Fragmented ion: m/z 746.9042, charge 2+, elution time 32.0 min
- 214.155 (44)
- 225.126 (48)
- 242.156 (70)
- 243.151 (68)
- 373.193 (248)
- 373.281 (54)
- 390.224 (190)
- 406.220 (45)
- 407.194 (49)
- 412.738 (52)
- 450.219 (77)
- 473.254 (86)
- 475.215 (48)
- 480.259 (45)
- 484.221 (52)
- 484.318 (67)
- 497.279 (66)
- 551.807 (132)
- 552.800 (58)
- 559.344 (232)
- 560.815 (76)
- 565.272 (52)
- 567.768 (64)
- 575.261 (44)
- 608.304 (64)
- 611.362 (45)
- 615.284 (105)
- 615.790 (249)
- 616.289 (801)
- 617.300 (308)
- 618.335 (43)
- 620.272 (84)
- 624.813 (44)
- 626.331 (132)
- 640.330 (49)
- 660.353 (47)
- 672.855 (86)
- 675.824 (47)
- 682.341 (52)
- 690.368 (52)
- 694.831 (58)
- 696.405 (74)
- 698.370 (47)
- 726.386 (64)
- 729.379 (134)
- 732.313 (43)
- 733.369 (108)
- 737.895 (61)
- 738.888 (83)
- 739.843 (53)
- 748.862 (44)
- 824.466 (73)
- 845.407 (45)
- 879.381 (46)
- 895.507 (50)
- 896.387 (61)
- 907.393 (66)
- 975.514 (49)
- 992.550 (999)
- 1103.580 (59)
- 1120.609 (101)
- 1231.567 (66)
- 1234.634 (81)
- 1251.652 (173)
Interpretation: LQMQPAQHGEIIK (confidence 0.99)
Elemental formula: C65H109N19O19S | Calculated mass: 1491.7868 Da | Cleavages seen: 10 of 12 | Observed mass: 1491.794 Da | Termini: one end was not made by the enzyme | Order taken from the database: G9-E10, I12-K13
Fragment assignments: 214.16 a2 | 225.13 b2-NH3 | 373.19 b3 | 373.28 y3 | 412.74 y7++ | 484.22 b4-NH3 | 484.32 y4-H2O | 551.81 y10-H2O++ | 559.34 y5 | 560.82 y10++ | 608.30 b11-H2O++ | 617.30 b11++ | 626.33 y11++ | 690.37 y12++ | 696.41 y6 | 737.90 precursor-H2O++ | 824.47 y7 | 895.51 y8 | 975.51 y9-NH3 | 992.55 y9 | 1103.58 y10-NH3 | 1120.61 y10 | 1234.63 y11-NH3 | 1251.65 y11

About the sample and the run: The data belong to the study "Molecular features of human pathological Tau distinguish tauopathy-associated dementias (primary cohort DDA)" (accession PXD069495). Organism of origin: Homo sapiens. Conditions of this sample: material: cerebral cortex; clinical group: chronic traumatic encephalopathy; extract: sarkosyl-insoluble fraction. The enzyme used for digestion was trypsin. Measurements were performed with timsTOF Pro as the instrument.